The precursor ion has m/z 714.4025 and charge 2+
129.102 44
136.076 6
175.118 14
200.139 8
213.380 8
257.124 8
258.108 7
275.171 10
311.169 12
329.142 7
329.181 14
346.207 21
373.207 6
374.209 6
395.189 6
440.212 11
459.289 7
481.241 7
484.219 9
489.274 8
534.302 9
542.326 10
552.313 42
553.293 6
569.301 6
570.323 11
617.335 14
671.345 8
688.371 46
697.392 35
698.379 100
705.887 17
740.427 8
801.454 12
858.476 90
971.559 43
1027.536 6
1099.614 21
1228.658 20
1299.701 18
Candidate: KAEQLGIAQSQVR, probability 99%
Formula: C60H106N20O20 | Calculated monoisotopic mass: 1426.7892 Da | Explained intensity: 61% | Cleavages seen: 10 of 12 | Precursor neutral mass: 1426.790 Da | Order not shown by the fragments: S10-V12
Assigned peaks:
129.102 44 ?
136.076 6 ?
175.118 14 y1
200.139 8 b2
213.380 8 ?
257.124 8 ?
258.108 7 int. EQ
275.171 10 ?
311.169 12 b3-H2O
329.142 7 int. AEQ
329.181 14 b3
346.207 21 ?
373.207 6 ?
374.209 6 ?
395.189 6 ?
440.212 11 b4-NH3
459.289 7 ?
481.241 7 ?
484.219 9 ?
489.274 8 y4
534.302 9 ?
542.326 10 a5
552.313 42 b5-H2O
553.293 6 b5-NH3
569.301 6 b11-NH3(2+)
570.323 11 b5
617.335 14 y5
671.345 8 y6-NH3
688.371 46 y6
697.392 35 ?
698.379 100 ?
705.887 17 precursor-NH3(2+)
740.427 8 b7
801.454 12 y7
858.476 90 y8
971.559 43 y9
1027.536 6 ?
1099.614 21 y10
1228.658 20 y11
1299.701 18 y12

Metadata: Species: Maribacter sp. MAR_2009_72. The sample: strain: MAR_2009_72 (DSM 29384); material: cells; medium: HaHa_100V with 0.3 g/L casamino acids; treatment: galactose; dose: 2 g/L; time: harvest at OD600 0.25. The proteins were cleaved with trypsin. The peptide ions were fragmented by HCD; the mass spectrometer was Q Exactive HF.